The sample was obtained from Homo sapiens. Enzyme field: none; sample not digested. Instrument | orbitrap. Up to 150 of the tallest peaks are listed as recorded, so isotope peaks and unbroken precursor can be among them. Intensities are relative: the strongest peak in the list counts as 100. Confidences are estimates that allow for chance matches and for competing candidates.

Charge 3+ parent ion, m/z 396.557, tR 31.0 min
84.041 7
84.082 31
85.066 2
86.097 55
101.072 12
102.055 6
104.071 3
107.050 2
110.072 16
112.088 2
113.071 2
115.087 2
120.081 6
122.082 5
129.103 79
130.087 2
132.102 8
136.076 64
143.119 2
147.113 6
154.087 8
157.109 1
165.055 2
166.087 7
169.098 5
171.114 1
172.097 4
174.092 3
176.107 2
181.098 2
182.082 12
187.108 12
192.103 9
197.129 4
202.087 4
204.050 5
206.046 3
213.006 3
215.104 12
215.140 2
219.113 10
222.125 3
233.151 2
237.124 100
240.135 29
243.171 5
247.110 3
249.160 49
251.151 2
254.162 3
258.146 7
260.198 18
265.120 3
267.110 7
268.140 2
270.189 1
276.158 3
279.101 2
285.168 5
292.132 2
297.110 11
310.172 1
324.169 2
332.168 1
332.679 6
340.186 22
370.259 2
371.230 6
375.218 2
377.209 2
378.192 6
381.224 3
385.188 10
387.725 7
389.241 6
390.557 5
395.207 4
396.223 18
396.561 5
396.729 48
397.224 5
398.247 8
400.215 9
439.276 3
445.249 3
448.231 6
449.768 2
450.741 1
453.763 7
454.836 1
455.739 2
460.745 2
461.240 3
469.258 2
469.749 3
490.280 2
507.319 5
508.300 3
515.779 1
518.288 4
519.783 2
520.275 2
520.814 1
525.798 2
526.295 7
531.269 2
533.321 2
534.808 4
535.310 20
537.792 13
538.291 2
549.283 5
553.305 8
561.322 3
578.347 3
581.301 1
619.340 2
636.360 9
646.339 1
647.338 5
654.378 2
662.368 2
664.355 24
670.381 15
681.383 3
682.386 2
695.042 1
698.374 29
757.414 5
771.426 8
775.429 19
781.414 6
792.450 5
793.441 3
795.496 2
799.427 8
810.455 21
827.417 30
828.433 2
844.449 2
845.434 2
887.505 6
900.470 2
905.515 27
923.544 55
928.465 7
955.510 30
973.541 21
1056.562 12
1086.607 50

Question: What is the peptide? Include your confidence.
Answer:
* TYQRIHEKI (prob. 0.99)

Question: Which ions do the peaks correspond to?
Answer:
mz,ion
84.082,imm. K-17
86.097,imm. L/I
101.072,imm. Q
102.055,imm. E
110.072,imm. H
112.088,imm. R-17
132.102,y1
136.076,imm. Y
237.124,a2
243.171,y2-17
247.110,b2-18
260.198,y2
265.120,b2
371.230,y3-18
389.241,y3
390.557,p-18^3+
395.207,internal HEK
396.561,p^3+
398.247,y6^2+
400.215,b6^2+
448.231,internal YQR
453.763,y7-17^2+
519.783,b8-18^2+
520.275,b8-17^2+
526.295,y4
531.269,b4-18
534.808,y8-18^2+
535.310,internal QRIH
549.283,b4
662.368,b5
771.426,a6
781.414,b6-18
799.427,b6
900.470,a7
923.544,y7
928.465,b7
1056.562,b8
1086.607,y8

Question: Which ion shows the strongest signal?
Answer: That peak, m/z 237.124, is a2: the first 2 residues (TY), charge 1+, minus CO.